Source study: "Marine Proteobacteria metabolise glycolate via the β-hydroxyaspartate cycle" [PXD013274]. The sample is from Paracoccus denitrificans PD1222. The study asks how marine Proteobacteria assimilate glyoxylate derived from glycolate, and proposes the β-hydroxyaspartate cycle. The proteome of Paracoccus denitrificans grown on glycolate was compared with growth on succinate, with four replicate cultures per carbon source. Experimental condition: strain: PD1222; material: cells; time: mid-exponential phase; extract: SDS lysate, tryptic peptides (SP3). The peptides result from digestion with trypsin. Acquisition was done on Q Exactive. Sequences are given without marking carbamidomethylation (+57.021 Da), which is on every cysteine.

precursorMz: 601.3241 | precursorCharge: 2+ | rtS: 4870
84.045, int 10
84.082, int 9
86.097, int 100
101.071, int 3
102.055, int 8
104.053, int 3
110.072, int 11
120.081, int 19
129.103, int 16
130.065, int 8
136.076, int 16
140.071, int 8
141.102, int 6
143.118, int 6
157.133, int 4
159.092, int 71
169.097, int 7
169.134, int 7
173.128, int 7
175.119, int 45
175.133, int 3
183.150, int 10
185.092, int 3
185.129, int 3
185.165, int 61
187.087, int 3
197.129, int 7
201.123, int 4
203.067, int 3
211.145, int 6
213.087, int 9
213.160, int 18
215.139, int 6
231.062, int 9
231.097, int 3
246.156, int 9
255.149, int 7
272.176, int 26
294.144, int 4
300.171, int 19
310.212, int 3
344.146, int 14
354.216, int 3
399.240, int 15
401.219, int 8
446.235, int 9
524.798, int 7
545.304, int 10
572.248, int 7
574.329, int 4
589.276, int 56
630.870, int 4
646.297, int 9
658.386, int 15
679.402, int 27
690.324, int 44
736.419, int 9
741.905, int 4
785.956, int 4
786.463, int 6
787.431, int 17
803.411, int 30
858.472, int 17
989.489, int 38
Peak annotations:
175.119 y1 +R
589.276 y5
690.324 y6 +T
803.411 y7 +L
989.489 y8 +W
213.160 b2 +VI
399.240 b3 +W
572.248 y5-NH3
185.165 a2
141.102 PA-CO internal
169.097 PA internal
197.129 LT-H2O internal
215.139 LT internal
272.176 IW-CO internal
300.171 IW internal
401.219 WLT internal
86.097 Imm-L/I
104.053 Imm-M
159.092 Imm-W
Peptide: VIWLTPAMDR (0.99)
PTMs: none; Formula: C55H88N14O14S; Precursor mass error: +0.9 ppm; Intensity explained: 61%; Bonds covered: 5 of 9; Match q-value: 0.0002; Protein: DNA replication and repair protein RecF (recF, A1B5X5); Position in protein: 110-119; Organism: Paracoccus denitrificans; Observed mass: 1200.634 Da; Order taken from the database: V1-I2, P6-D9
Probably mixed in: DDLAELVAEAR, 2+, precursor 601.31. Ions: b2 231.062, y2 246.156, b3 344.146, y4 446.235, y5 545.304, y6 658.386, y7 787.431, y8 858.472